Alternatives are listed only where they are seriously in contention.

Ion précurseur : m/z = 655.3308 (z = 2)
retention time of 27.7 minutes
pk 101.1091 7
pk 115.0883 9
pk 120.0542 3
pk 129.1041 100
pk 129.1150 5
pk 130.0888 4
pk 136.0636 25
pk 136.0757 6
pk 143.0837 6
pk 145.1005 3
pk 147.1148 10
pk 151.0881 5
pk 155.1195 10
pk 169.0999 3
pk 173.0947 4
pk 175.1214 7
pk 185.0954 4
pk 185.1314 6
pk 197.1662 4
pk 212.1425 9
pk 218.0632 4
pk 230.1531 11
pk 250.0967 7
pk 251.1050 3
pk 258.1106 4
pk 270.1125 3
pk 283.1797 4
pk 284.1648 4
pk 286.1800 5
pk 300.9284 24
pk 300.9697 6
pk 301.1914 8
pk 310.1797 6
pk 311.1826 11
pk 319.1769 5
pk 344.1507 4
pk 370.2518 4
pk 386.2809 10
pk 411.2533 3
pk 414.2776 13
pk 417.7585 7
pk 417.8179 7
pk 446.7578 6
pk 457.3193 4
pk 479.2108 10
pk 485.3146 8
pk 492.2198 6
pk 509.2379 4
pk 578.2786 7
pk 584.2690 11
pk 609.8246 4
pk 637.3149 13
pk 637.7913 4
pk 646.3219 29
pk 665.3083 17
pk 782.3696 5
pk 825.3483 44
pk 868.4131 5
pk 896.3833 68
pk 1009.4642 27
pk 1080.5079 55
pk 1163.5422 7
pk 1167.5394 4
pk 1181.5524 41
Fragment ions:
ion	m/z
a1	101.1091
immonium R	129.1150
int TA-CO	145.1005
int TA	173.0947
y1	175.1214
int AL	185.1314
b2-H2O	212.1425
int C[Carbamidomethyl]G	218.0632
b2	230.1531
b3-H2O	283.1797
b3-NH3	284.1648
int TAL	286.1800
b3	301.1914
y3	319.1769
a4	386.2809
b4	414.2776
a5	457.3193
y4	479.2108
b5	485.3146
y5	578.2786
p-H2O++	646.3219
y6	665.3083
y7	825.3483
y8	896.3833
y9	1009.4642
y10	1080.5079
y11-H2O	1163.5422
y11	1181.5524
Candidates:
1. KTALAC[Carbamidomethyl]SVC[Carbamidomethyl]GSR [0.99]
PTMs: carbamidomethylation on C6 and carbamidomethylation on C9 | Matched intensity: 55% | Backbone bonds with an ion: 10 of 11 | Precursor neutral mass: 1308.647 Da | Order not shown by the fragments: G10-S11

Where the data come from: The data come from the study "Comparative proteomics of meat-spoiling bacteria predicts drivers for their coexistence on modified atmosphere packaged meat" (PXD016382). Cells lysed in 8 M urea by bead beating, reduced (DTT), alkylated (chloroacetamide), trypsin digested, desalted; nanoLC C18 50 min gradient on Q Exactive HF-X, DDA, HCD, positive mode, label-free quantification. Experimental condition: material: bacterial cells; medium: meat simulation medium; time: exponential growth phase. The protease used was trypsin. Instrument: Q Exactive HF-X, HCD.